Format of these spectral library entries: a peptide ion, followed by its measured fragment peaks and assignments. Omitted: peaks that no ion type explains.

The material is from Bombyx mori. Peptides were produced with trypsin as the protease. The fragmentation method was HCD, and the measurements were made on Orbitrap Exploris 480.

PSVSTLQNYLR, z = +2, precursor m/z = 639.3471
1180.6356 = 68 (y10) / 1163.6163 = 5 (y10-NH3) / 1162.6271 = 6 (y10-H2O) / 1093.6042 = 44 (y9) / 994.5348 = 100 (y8) / 977.5131 = 6 (y8-NH3) / 976.5224 = 4 (y8-H2O) / 907.5038 = 34 (y7) /
806.4539 = 27 (y6) / 693.3707 = 24 (y5) / 676.3493 = 5 (y5-NH3) / 565.3120 = 12 (y4) / 548.2825 = 3 (y4-NH3) / 451.2692 = 5 (y3) / 371.1940 = 6 (b4) / 353.1841 = 5 (b4-H2O) /
288.2040 = 4 (y2) / 284.1618 = 11 (b3) / 266.1508 = 22 (b3-H2O) / 256.1660 = 3 (a3) / 242.1498 = 5 (internal LQ) / 215.1392 = 7 (internal TL) / 197.1292 = 5 (internal TL-H2O) / 187.1084 = 7 (internal SV) /
185.0926 = 63 (b2) / 175.1195 = 25 (y1) / 167.0819 = 42 (b2-H2O) / 159.1133 = 10 (internal SV-CO) / 157.0975 = 42 (a2) / 136.0760 = 18 (imm(Y))
Certainty: 99%

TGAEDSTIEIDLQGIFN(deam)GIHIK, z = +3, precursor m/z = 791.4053
1355.7379 = 19 (y12) / 1240.7112 = 10 (y11) / 1132.5046 = 21 (b11) / 1127.6226 = 15 (y10) / 1110.6018 = 27 (y10-NH3) / 999.5669 = 74 (y9) / 942.5425 = 13 (y8) / 904.3931 = 23 (b9) /
886.3812 = 14 (b9-H2O) / 829.4639 = 100 (y7) / 757.3378 = 17 (b8-H2O) / 682.3911 = 50 (y6) / 662.2621 = 8 (b7) / 644.2524 = 14 (b7-H2O) / 567.3634 = 33 (y5) / 474.1840 = 12 (b5) /
397.2574 = 24 (y3) / 359.1585 = 12 (b4) / 358.1625 = 10 (internal EID) / 340.1513 = 9 (internal EID-H2O) / 260.1976 = 8 (y2) / 251.1509 = 11 (internal IH) / 243.1350 = 10 (internal IE) / 242.1507 = 32 (internal LQ) /
230.1144 = 25 (b3) / 229.1190 = 19 (internal ID) / 225.1241 = 9 (internal IE-H2O) / 215.1397 = 11 (internal TI) / 201.1241 = 54 (internal ID-CO) / 201.0885 = 10 (internal AE) / 197.1287 = 8 (internal TI-H2O)
Certainty: 99%

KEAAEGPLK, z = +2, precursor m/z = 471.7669
814.4325 = 57 (y8) / 796.4247 = 15 (b8) / 768.4268 = 5 (a8) / 685.3900 = 53 (y7) / 683.3376 = 2 (b7) / 614.3527 = 13 (y6) / 586.2842 = 18 (b6) / 569.2574 = 6 (b6-NH3) /
568.2679 = 3 (b6-H2O) / 543.3165 = 10 (y5) / 529.2647 = 3 (b5) / 525.3074 = 4 (y5-H2O) / 463.2548 = 18 (parent-NH3++) / 462.7651 = 3 (parent-H2O++) / 414.2724 = 26 (y4) / 357.2505 = 12 (y3) /
312.1556 = 3 (b3-NH3) / 260.1975 = 4 (y2) / 258.1454 = 6 (b2) / 241.1167 = 5 (b2-NH3) / 240.1350 = 13 (b2-H2O) / 211.1442 = 2 (internal PL) / 201.0870 = 3 (internal EA) / 183.1496 = 3 (internal PL-CO) /
155.0819 = 4 (internal GP) / 147.1131 = 35 (y1) / 130.0866 = 23 (y1-NH3) / 129.1025 = 100 (y1-H2O) / 127.0870 = 2 (internal GP-CO) / 102.0552 = 5 (imm(E)) / 101.1076 = 7 (a1)
Certainty: 99%